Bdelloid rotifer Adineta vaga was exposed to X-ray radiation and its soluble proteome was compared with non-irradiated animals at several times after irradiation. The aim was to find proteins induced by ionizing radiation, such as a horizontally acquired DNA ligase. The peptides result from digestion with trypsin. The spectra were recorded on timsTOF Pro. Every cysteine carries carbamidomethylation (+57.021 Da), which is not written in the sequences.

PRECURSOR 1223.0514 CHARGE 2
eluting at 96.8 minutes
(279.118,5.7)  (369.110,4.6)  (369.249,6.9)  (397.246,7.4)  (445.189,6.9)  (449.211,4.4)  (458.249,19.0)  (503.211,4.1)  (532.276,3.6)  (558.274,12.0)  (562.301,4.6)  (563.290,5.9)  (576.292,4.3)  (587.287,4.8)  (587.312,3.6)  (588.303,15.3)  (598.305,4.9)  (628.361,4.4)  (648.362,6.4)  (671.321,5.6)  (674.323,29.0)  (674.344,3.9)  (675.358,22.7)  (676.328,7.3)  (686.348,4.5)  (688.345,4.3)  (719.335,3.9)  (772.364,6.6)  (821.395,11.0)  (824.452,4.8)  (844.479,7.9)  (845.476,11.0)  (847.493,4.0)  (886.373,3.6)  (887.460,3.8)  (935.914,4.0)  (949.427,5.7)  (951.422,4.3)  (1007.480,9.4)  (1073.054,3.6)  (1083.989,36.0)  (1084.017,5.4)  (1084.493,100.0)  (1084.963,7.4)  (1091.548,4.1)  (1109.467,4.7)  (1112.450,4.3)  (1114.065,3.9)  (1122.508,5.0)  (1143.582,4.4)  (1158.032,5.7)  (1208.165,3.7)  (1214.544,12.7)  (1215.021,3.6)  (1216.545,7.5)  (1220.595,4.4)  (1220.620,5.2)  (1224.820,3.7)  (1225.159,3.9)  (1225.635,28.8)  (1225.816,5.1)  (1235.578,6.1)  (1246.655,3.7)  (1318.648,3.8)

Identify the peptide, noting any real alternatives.
1. MFPSLVNCCTLDWFSEWPR (99%)

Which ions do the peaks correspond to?
b(2)+ at 279.118 | internal-PSLV at 397.246 | b(4)-H2O+ at 445.189 | y(3)+ at 458.249 | b(5)-H2O+ at 558.274 | b(5)+ at 576.292 | y(4)+ at 587.287 | internal-PSLVNC at 671.321 | y(5)+ at 674.323 | b(6)+ at 675.358 | b(7)-NH3+ at 772.364 | y(6)+ at 821.395 | b(8)+ at 949.427 | y(7)+ at 1007.480 | y(17)++ at 1083.989 | b(9)+ at 1109.467 | y(8)+ at 1122.508 | parent-NH3++ at 1214.544 | y(9)+ at 1235.578 | y(10)-H2O+ at 1318.648